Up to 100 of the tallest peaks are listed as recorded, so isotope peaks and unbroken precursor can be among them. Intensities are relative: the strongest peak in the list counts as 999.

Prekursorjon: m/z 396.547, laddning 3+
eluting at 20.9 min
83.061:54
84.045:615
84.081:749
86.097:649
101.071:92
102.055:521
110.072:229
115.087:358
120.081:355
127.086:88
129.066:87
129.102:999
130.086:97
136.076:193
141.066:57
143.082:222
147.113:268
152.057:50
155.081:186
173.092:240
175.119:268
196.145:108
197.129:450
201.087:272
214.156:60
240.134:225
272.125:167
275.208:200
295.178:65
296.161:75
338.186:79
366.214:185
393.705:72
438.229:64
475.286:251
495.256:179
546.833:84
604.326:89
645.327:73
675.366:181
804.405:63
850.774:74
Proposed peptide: QLAAEAEAEKK
P(correct): 0.99
Chemical formula: C50H86N14O19; Share of listed intensity explained: 61%; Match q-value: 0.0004; Source protein: AAA ATPase AAA+ lid domain-containing protein (PANT1444_LOCUS8167, A0A7S0EFT2); Precursor neutral mass: 1186.619 Da
Fragment ions: 84.05 (immonium E-H2O), 84.08 (immonium K-NH3), 86.10 (immonium L/I), 101.07 (a1), 102.06 (immonium E), 129.10 (y1-H2O), 130.09 (y1-NH3), 147.11 (y1), 214.16 (a2), 272.13 (int(AAE)), 275.21 (y2), 295.18 (b3-H2O), 296.16 (b3-NH3), 338.19 (y6++), 366.21 (b4-H2O), 393.71 (y7-H2O++), 438.23 (y8++), 475.29 (y4), 495.26 (b5-H2O), 604.33 (y5), 675.37 (y6), 804.41 (y7)

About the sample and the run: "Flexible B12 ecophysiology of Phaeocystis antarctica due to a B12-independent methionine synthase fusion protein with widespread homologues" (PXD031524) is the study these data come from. The sample is from Phaeocystis antarctica. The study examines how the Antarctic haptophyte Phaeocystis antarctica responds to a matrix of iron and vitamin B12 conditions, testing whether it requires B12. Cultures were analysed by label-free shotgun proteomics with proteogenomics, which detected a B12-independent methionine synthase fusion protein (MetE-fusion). Digestion protease: trypsin. Instrument of acquisition: Q Exactive.